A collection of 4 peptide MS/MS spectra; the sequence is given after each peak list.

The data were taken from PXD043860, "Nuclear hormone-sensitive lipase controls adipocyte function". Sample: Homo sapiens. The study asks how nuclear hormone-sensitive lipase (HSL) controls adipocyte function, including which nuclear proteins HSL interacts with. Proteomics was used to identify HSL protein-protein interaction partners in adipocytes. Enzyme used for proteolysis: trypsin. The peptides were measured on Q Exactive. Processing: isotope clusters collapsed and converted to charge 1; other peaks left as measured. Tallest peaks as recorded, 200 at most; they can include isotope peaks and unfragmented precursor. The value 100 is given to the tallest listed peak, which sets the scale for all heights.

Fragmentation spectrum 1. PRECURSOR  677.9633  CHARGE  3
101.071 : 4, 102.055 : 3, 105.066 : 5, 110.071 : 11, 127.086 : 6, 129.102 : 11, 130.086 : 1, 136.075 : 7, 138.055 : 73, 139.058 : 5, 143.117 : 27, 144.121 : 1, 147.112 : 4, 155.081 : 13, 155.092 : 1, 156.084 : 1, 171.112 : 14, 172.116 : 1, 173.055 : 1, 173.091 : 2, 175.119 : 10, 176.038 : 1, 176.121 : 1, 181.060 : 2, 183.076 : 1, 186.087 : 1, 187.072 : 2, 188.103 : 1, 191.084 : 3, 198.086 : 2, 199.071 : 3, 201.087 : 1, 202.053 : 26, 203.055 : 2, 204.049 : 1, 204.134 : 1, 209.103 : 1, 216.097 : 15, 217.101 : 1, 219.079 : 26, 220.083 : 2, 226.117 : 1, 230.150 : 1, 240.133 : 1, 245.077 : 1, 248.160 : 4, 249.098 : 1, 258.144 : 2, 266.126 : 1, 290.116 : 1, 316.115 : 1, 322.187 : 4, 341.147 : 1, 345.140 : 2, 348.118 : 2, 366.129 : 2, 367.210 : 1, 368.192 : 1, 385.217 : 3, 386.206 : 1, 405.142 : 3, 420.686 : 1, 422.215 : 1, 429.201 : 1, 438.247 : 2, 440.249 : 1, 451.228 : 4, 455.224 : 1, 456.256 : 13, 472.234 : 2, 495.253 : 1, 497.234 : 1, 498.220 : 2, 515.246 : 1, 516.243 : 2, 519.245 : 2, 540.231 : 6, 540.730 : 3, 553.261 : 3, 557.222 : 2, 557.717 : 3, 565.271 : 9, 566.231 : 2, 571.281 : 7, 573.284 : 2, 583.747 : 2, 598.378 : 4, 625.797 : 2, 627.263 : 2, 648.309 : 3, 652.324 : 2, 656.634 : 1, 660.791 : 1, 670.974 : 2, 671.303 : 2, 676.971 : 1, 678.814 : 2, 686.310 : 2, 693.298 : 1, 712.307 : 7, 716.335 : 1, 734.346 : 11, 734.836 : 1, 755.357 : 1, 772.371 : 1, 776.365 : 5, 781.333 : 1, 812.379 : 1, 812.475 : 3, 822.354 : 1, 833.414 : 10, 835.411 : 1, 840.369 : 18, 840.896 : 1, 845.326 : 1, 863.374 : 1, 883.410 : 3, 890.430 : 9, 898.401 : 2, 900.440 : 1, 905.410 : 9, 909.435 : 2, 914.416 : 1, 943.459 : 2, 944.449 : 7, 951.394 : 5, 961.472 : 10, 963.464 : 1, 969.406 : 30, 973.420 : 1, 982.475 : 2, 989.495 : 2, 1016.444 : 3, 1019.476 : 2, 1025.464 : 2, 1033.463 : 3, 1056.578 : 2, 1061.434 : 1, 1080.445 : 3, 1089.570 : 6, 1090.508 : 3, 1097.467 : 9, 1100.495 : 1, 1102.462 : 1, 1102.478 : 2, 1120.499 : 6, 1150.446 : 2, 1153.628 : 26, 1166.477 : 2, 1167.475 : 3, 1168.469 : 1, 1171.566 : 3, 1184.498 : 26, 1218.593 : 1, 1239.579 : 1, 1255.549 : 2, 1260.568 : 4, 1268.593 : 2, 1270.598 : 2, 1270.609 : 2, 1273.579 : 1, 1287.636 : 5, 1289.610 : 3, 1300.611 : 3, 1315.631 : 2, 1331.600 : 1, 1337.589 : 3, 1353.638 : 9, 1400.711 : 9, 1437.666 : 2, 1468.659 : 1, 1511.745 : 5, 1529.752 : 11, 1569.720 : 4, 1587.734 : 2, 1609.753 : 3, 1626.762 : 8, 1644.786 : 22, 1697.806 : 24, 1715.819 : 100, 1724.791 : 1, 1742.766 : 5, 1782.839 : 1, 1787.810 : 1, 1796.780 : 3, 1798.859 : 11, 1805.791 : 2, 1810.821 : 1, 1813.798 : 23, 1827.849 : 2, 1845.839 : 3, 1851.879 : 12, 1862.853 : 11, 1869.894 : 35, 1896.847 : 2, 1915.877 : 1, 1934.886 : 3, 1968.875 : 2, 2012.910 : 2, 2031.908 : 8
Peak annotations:
  147.112 y1 +K
  248.160 y2 +T
  385.217 y3 +H
  456.256 y4 +A
  571.281 y5 +D
  734.346 y6 +Y
  833.414 y7 +V
  961.472 y8 +Q
  1089.570 y9 +K
  1742.766 y14
  1813.798 y15 +A
  219.079 b2 +AM[Oxidation]
  290.116 b3 +A
  405.142 b4 +D
  129.102 y1-H2O
  130.086 y1-NH3
  230.150 y2-H2O
  367.210 y3-H2O
  368.192 y3-NH3
  438.247 y4-H2O
  716.335 y6-H2O
  943.459 y8-H2O
  944.449 y8-NH3
  472.234 y8-H2O^2
  1287.636 y11-H3PO4
  1400.711 y12-H3PO4
  1529.752 y13-H3PO4
  1644.786 y14-H3PO4
  863.374 y14-NH3^2
  1715.819 y15-H3PO4
  1796.780 y15-NH3
  898.401 y15-H2O^2
  1862.853 y16-H3PO4
  155.081 b2-CH4SO
  226.117 b3-CH4SO
  341.147 b4-CH4SO
  845.326 b8-H3PO4
  973.420 b9-H3PO4
  191.084 a2
  1016.444 precursor^2
  316.115 ADE internal
  429.201 ADEL internal
  101.071 imm(Q)
  102.055 imm(E)
  110.071 imm(H)
  136.075 imm(Y)
  156.084 b2-CH4SO+i
  220.083 b2+i
Hits: {"AM[Oxidation]ADELS[Phospho]EKQVYDAHTK": "fairly confident, 95%"}

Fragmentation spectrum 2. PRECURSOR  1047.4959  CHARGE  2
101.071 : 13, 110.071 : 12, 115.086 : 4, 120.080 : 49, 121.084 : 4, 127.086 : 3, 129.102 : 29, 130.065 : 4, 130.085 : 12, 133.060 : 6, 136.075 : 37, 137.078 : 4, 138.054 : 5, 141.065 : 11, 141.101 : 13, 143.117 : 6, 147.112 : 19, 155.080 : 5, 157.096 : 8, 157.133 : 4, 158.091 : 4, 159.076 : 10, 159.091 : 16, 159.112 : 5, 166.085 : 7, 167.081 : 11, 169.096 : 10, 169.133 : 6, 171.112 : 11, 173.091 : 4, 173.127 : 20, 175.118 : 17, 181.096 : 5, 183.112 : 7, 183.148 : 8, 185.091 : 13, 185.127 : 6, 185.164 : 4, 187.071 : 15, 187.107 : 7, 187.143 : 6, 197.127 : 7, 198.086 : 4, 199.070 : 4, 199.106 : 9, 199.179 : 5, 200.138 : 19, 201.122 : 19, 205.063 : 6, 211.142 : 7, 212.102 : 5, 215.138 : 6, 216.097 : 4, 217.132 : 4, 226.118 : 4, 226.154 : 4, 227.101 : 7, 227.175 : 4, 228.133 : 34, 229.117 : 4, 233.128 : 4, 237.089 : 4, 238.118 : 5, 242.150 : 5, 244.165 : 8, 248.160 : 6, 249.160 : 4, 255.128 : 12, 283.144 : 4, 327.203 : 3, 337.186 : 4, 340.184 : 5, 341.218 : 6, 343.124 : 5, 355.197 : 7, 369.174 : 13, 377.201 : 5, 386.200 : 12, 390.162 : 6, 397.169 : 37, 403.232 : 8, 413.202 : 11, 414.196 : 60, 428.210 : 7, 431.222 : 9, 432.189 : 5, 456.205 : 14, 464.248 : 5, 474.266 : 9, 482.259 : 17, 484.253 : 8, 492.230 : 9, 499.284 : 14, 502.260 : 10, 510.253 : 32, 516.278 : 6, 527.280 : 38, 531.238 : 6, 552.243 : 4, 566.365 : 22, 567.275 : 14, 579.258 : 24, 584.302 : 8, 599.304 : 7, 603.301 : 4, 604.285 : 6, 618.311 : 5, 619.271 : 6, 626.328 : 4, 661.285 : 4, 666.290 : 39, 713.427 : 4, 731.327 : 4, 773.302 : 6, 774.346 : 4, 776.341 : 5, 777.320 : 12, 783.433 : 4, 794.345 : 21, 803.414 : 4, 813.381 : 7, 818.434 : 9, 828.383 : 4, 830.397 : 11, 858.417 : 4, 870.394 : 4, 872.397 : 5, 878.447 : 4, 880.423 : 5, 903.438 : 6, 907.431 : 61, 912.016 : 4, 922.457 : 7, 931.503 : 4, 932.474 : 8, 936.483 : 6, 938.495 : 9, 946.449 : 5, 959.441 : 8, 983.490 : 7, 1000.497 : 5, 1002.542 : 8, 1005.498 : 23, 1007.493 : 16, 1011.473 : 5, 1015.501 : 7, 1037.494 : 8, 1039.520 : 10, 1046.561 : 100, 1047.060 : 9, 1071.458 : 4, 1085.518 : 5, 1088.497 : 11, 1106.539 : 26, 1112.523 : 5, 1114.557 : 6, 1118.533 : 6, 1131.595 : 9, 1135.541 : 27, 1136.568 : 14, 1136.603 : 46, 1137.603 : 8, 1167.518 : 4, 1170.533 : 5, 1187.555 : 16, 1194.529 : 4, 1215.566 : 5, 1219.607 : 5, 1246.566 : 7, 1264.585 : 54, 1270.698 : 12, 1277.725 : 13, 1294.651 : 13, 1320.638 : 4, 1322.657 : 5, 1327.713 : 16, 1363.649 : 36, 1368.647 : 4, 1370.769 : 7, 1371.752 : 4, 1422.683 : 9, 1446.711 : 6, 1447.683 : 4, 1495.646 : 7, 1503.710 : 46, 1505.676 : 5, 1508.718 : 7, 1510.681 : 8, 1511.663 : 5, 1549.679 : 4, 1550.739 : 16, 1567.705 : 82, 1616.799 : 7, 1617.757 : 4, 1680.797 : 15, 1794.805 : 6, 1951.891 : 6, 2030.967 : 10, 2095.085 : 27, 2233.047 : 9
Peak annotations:
  147.112 y1 +K
  248.160 y2 +T
  377.201 y3 +E
  492.230 y4 +D
  579.258 y5 +S
  666.290 y6 +S
  794.345 y7 +Q
  907.431 y8 +L
  1135.541 y10 +EV
  1264.585 y11 +E
  1363.649 y12 +V
  1510.681 y13 +M[Oxidation]
  1567.705 y14 +G
  1680.797 y15 +I
  187.071 b2 +N[Deamidated]A
  414.196 b4 +LN
  527.280 b5 +I
  584.302 b6 +G
  731.327 b7 +M[Oxidation]
  830.397 b8 +V
  959.441 b9 +E
  1088.497 b10 +E
  1187.555 b11 +V
  129.102 y1-H2O
  130.085 y1-NH3
  776.341 y7-H2O
  777.320 y7-NH3
  1246.566 y11-H2O
  1503.710 y14-CH4SO
  1616.799 y15-CH4SO
  397.169 b4-NH3
  510.253 b5-NH3
  567.275 b6-NH3
  813.381 b8-NH3
  1071.458 b10-NH3
  1170.533 b11-NH3
  159.076 a2
  386.200 a4
  499.284 a5
  143.117 IG-CO internal
  157.133 AL-CO internal
  171.112 IG internal
  185.127 AL internal
  198.086 QS-H2O internal
  200.138 LN-CO internal
  201.122 VE-CO internal
  205.063 GM[Oxidation] internal
  216.097 QS internal
  228.133 LN internal
  229.117 VE internal
  242.150 LQ internal
  341.218 LNI internal
  432.189 NIGM[Oxidation] internal
  101.071 imm(Q)
Hits: {"N[Deamidated]ALNIGM[Oxidation]VEEVLQSSDETK": "fairly confident, 90%"}

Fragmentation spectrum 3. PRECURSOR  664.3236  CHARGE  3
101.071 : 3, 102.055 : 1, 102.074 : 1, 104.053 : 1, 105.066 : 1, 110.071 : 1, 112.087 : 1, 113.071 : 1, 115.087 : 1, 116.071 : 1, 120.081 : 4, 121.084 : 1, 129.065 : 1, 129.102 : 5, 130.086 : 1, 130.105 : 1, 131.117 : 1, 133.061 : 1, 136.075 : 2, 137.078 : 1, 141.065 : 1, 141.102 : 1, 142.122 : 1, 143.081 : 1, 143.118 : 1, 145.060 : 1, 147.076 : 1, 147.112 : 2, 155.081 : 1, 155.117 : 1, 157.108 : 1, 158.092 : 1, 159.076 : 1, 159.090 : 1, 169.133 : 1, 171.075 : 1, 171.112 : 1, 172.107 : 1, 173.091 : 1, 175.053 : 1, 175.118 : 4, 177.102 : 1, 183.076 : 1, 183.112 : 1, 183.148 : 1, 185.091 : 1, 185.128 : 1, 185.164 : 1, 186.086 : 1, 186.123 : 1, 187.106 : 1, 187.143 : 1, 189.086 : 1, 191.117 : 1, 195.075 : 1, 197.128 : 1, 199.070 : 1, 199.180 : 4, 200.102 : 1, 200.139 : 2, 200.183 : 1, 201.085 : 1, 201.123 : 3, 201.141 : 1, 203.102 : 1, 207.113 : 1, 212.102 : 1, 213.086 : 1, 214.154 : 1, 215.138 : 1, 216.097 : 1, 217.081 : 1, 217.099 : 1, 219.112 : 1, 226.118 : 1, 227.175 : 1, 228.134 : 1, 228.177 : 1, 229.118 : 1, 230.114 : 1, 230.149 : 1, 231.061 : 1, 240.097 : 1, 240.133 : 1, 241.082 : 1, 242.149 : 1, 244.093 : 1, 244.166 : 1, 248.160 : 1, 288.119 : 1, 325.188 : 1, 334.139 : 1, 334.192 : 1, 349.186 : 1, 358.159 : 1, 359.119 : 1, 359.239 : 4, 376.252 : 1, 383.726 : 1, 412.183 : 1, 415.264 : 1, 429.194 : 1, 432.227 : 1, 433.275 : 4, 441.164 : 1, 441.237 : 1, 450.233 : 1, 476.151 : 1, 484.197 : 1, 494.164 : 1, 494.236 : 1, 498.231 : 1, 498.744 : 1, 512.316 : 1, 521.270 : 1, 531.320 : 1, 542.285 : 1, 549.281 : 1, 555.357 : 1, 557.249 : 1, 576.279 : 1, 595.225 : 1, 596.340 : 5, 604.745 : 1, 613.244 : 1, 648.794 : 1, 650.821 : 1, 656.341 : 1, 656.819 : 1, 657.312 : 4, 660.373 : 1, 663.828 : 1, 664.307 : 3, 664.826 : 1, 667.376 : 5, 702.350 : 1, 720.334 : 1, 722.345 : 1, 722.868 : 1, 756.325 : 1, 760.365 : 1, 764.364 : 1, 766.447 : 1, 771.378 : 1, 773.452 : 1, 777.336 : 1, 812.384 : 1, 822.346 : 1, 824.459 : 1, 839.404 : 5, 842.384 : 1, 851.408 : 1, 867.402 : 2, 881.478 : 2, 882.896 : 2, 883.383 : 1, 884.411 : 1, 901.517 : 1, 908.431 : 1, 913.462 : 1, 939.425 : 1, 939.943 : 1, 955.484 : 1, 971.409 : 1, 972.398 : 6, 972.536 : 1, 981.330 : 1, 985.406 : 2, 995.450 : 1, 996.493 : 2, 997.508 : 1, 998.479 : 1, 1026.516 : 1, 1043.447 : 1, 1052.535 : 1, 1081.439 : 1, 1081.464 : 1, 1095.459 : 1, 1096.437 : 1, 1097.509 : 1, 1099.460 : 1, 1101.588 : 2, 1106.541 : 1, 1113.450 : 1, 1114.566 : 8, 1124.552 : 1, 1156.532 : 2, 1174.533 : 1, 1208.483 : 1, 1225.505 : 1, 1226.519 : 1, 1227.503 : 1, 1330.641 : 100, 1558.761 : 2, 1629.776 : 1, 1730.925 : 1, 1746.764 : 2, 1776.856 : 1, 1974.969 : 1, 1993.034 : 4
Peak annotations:
  147.112 y1 +K
  248.160 y2 +T
  376.252 y3 +K
  433.275 y4 +G
  596.340 y5 +Y
  667.376 y6 +A
  334.192 y6^2
  766.447 y7 +V
  383.726 y7^2
  881.478 y8 +D
  441.237 y8^2
  996.493 y9 +D
  498.744 y9^2
  1124.552 y10 +Q
  882.896 y15^2
  939.425 y16^2 +I
  227.175 b2 +LI
  512.316 b4 +ER
  720.334 b6 +C[Trioxidation]G
  867.402 b7 +F
  995.450 b8 +Q
  498.231 b8^2
  1225.505 b10 +DD
  129.102 y1-H2O
  130.086 y1-NH3
  230.149 y2-H2O
  116.071 y2-NH3^2
  415.264 y4-H2O
  325.188 y6-H2O^2
  432.227 y8-H2O^2
  1106.541 y10-H2O
  1746.764 y15-H2O
  1208.483 b10-NH3
  604.745 b10-NH3^2
  199.180 a2
  839.404 a7
  349.186 YGK internal
  359.119 QDD internal
  450.233 YGKT internal
  494.164 ERC[Trioxidation]G internal
  101.071 imm(Q)
  102.055 imm(E)
  112.087 imm(R-NH3)
  120.081 imm(F)
  136.075 imm(Y)
  102.074 imm(Q)+i
  121.084 imm(F)+i
  130.105 y1-H2O+i
  137.078 imm(Y)+i
  200.183 a2+i
  228.177 b2+i
  1226.519 b10+i
Hits: {"LIERC[Trioxidation]GFQDDVAYGKTK": "fairly confident, 85%"}

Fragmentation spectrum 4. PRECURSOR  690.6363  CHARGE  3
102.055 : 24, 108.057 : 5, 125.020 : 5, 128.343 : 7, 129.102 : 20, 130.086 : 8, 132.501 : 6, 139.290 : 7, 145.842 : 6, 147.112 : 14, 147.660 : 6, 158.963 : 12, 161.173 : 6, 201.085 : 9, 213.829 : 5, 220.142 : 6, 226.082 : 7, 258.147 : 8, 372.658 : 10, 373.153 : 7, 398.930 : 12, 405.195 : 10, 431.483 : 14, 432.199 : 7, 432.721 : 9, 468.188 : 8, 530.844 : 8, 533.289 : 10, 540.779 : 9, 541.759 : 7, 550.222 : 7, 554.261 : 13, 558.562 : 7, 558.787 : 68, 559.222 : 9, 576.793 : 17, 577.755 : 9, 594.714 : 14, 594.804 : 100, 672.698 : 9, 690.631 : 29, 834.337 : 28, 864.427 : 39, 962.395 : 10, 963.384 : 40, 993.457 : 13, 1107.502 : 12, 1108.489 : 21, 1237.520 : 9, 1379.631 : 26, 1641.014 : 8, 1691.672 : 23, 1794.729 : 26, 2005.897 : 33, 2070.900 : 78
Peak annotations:
  147.112 y1 +K
  405.195 y3 +EE
  533.289 y4 +K
  864.427 y7 +TTE
  432.721 y7^2
  993.457 y8 +E
  1107.502 y9 +N
  554.261 y9^2
  432.199 b3 +RM[Oxidation]Q
  834.337 b7
  963.384 b8 +E
  1794.729 b15
  962.395 b16^2 +E
  129.102 y1-H2O
  130.086 y1-NH3
  258.147 y2-H2O
  373.153 b6-H2O^2
  690.631 precursor^3
  102.055 imm(E)
Hits: {"RM[Oxidation]QN[Deamidated]DTAENETTEKEEK": "fairly confident, 90%"}